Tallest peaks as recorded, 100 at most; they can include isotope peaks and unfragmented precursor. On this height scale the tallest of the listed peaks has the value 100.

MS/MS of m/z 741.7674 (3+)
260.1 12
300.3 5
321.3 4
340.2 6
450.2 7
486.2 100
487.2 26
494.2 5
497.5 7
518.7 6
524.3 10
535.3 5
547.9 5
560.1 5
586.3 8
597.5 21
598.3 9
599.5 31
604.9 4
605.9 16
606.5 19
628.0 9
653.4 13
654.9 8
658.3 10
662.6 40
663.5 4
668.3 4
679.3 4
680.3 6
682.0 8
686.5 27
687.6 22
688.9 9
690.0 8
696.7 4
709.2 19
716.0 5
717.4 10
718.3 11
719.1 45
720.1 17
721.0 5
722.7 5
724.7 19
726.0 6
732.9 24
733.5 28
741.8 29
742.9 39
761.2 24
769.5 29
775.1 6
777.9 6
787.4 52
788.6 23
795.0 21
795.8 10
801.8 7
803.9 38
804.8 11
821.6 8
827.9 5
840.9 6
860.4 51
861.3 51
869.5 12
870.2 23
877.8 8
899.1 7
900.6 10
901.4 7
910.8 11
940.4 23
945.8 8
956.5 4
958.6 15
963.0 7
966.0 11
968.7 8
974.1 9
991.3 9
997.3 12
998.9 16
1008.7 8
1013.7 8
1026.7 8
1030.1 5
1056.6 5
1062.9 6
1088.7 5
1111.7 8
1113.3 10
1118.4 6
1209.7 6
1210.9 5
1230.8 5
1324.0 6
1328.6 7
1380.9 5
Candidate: TASQSELPALLVILTSLPELK 98%
Intensity explained: 40%
Protein match: Mitochondrial RNA binding complex 1 subunit (27H14.10, Q585T1)
Position in protein: 150-170
Taxon: Trypanosoma brucei
Order taken from the database: T1-L7, P8-L11, P18-K21
Annotation: 486.2 y(4), 787.4 y(7), 860.4 b(17)-H2O^2+, 719.1 b(14)^2+, 662.6 b(13)^2+, 803.9 b(16)-H2O^2+, 599.5 y(5), 769.5 b(15)^2+ or y(7)-H2O, 686.5 y(6), 487.2 y(4) isotope, 605.9 b(12)^2+, 653.4 b(13)-H2O^2+, 869.5 b(17)^2+, 260.1 b(3) or y(2), 900.6 y(8), 717.4 b(7), 1013.7 y(9), 1111.7 b(11), 586.3 b(6)-H2O, 901.4 y(8) isotope, 1324.0 b(13), 300.3 y(5)^2+, 1030.1 b(20)-H2O^2+

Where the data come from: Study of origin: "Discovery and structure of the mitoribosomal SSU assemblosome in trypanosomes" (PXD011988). The origin of the sample is Trypanosoma brucei brucei TREU927. Sample conditions: strain: TREU927; material: affinity-purified mitoribosomal small subunit assembly intermediate. For digestion, trypsin was used. Data were collected on LTQ Orbitrap Elite. Low-resolution MS/MS; allow 0.5 m/z on fragment masses.